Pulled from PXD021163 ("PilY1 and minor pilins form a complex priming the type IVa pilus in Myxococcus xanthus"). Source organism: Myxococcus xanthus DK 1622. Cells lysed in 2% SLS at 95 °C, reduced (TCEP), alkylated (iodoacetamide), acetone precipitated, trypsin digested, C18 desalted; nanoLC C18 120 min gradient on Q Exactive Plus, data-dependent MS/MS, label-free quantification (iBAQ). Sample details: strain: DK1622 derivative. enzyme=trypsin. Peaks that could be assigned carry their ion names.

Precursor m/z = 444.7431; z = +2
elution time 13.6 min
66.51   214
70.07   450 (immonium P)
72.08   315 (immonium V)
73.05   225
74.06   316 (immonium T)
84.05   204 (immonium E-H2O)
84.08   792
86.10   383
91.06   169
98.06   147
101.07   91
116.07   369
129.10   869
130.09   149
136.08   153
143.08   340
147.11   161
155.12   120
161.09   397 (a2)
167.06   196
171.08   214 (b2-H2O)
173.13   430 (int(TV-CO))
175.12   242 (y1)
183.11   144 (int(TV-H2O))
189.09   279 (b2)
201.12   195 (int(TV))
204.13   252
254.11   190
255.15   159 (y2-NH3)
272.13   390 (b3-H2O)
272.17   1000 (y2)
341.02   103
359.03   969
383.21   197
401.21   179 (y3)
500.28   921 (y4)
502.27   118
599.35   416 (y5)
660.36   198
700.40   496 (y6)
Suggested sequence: STTVVEPR
How sure: firm
Alternatives: none close
Modifications: none | Elemental formula: C37H65N11O14 | Explained intensity: 51% | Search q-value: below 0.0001 | Residues the ladder does not order: S1-T2